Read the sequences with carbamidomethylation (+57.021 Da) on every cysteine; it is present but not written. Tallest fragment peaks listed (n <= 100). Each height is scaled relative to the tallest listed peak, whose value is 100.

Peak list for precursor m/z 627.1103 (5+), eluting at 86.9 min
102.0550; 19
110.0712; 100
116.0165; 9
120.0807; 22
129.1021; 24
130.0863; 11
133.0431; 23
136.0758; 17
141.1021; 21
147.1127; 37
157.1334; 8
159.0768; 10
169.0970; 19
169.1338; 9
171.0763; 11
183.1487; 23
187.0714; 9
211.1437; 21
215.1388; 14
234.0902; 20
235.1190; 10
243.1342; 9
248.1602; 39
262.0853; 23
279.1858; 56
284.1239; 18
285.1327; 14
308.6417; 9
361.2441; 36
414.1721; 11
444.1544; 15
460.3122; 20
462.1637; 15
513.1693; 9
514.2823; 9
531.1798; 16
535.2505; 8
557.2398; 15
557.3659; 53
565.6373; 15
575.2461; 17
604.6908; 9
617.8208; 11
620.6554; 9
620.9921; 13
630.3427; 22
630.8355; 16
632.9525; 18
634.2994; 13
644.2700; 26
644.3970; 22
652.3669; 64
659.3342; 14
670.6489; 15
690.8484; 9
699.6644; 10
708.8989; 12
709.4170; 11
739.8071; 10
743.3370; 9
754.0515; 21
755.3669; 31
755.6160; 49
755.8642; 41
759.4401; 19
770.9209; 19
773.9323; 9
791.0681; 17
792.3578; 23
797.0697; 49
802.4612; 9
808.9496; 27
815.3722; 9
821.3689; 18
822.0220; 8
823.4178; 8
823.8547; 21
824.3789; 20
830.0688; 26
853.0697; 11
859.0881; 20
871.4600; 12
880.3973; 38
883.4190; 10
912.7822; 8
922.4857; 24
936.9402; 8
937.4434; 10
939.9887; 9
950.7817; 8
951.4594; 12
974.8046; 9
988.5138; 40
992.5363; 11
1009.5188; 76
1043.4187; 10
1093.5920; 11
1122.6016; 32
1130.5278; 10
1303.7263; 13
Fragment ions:
mz,ion
147.1127,y1
248.1602,y2
361.2441,y3
460.3122,y4
557.3659,y5
279.1858,y5 2+
644.3970,y6
922.4857,y8
1009.5188,y9
1122.6016,y10
770.9209,y14 2+
514.2823,y14 3+
871.4600,y17 2+
939.9887,y18 2+
988.5138,y19 2+
754.0515,y21 3+
797.0697,y22 3+
950.7817,y26 3+
211.1437,b2
557.2398,b5
644.2700,b6
743.3370,b7
880.3973,b17 2+
936.9402,b18 2+
670.6489,b19 3+
129.1021,y1-H2O
130.0863,y1-NH3
183.1487,a2
141.1021,internal-PA-CO
159.0768,internal-AD-CO
169.0970,internal-PA
187.0714,internal-AD
215.1388,internal-LT
235.1190,internal-HP
284.1239,internal-PAD
285.1327,internal-FH
444.1544,internal-PADC
102.0550,imm. E
110.0712,imm. H
120.0807,imm. F
133.0431,imm. C(cam)
136.0758,imm. Y
937.4434,b18 2+ isotope
Best hit: IPADCSVEFHPHGGSPAIHLSYDSPVLTK
Chance of being right: 99%
Formula: C140H211N37O43S
Monoisotopic mass: 3130.5182 Da
Error: -1.0 ppm
Bonds covered: 21 of 28
Further peaks fit a co-eluting peptide: CTAEIPLTDAM[+15.9949]IASLKK (3+), giving b2 262.0853, b4 462.1637, b5 575.2461, y9 992.5363, y10 1093.5920, y12 1303.7263

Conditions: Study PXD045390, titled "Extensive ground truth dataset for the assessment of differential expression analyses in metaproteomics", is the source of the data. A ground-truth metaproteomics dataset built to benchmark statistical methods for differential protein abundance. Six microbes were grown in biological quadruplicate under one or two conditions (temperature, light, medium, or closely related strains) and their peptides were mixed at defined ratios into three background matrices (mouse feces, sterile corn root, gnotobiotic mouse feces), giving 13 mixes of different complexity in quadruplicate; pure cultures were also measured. Digestion enzyme: trypsin. Spectra were acquired by HCD fragmentation; the instrument was Orbitrap Exploris 480.